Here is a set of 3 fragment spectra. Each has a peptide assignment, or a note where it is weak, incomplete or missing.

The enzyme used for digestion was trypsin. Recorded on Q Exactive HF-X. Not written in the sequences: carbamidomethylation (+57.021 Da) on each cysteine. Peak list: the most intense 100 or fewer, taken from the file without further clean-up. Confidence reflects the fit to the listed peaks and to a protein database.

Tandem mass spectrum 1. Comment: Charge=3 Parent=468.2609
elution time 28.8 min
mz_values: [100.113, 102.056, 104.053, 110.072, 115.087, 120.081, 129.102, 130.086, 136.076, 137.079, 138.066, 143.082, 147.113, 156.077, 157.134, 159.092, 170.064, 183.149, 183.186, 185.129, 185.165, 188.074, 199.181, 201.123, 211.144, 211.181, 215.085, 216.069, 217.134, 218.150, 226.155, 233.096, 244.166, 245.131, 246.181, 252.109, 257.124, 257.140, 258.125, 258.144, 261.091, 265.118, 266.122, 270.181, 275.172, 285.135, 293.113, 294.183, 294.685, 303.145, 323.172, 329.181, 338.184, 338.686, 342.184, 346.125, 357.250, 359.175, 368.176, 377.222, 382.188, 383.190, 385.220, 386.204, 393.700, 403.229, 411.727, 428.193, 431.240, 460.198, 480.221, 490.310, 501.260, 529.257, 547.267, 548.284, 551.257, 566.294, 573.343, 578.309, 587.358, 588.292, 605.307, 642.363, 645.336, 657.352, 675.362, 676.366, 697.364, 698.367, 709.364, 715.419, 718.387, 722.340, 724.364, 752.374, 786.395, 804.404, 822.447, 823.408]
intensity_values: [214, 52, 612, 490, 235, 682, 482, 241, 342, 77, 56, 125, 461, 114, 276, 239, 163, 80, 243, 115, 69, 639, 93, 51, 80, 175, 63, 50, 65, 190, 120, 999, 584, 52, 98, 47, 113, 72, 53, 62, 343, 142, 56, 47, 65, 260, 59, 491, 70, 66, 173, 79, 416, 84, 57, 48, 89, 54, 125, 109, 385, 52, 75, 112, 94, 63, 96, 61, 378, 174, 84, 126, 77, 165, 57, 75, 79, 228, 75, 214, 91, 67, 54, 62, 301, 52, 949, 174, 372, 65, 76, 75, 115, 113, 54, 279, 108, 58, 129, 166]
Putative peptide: no peptide assigned

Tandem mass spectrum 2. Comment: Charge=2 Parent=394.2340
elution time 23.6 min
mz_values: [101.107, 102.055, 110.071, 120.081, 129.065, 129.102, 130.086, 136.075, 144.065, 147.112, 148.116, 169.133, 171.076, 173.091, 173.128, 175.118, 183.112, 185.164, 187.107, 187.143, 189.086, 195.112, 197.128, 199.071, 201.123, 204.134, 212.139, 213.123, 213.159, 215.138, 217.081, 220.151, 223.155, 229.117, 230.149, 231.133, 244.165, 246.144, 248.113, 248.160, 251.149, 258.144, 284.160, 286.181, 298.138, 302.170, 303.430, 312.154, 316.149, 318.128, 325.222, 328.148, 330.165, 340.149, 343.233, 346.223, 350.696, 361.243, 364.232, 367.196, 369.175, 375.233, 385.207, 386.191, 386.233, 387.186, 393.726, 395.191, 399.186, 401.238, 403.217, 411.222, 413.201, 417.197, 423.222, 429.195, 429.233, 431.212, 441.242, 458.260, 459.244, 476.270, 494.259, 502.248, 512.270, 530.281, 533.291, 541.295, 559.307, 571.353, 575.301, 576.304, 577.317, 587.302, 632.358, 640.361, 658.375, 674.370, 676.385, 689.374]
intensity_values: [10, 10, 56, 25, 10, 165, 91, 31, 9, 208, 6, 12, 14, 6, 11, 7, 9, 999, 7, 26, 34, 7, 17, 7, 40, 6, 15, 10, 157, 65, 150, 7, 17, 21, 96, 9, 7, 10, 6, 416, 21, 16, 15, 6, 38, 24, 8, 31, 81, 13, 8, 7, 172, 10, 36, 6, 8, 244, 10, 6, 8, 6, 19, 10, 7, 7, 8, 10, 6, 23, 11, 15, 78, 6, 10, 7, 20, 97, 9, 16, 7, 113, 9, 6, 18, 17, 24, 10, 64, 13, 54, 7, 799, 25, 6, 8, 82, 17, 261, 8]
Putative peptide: VTEPLTK
Reliability: 0.45
Competing matches: nothing close
Ion assignments:
K immonium 101.107
E immonium 102.055
y(1)-H2O 129.102
y(1)-NH3 130.086
y(1) 147.112
y(1)+i 148.116
a(2) 173.128
b(2)-H2O 183.112
b(2) 201.123
y(2)-H2O 230.149
y(2)-NH3 231.133
y(2) 248.160
a(3) 302.170
b(3)-H2O 312.154
int. TEP 328.148
b(3) 330.165
y(3)-H2O 343.233
y(3) 361.243

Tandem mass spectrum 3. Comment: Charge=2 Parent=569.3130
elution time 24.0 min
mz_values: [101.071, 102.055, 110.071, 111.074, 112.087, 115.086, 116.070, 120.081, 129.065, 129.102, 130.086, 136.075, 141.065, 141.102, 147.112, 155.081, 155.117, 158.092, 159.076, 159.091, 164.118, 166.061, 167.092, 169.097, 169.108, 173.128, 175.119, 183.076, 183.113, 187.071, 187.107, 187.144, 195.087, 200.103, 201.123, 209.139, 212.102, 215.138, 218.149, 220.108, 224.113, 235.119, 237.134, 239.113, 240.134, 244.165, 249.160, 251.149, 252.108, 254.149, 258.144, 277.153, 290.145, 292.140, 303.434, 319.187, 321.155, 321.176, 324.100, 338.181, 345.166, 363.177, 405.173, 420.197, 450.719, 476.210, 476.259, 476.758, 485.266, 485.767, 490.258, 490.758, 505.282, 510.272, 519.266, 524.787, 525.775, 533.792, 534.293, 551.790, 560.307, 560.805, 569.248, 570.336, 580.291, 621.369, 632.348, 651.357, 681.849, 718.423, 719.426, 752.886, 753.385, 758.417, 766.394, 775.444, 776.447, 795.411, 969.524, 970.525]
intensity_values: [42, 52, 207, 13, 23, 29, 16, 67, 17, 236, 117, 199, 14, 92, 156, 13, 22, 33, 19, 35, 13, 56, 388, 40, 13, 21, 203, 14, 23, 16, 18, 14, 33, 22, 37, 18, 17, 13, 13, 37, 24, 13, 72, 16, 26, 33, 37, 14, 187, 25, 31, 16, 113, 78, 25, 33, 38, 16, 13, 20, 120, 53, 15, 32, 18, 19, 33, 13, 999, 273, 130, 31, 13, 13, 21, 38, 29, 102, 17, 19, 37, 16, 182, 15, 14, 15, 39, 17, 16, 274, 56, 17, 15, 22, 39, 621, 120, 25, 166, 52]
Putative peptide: no confident match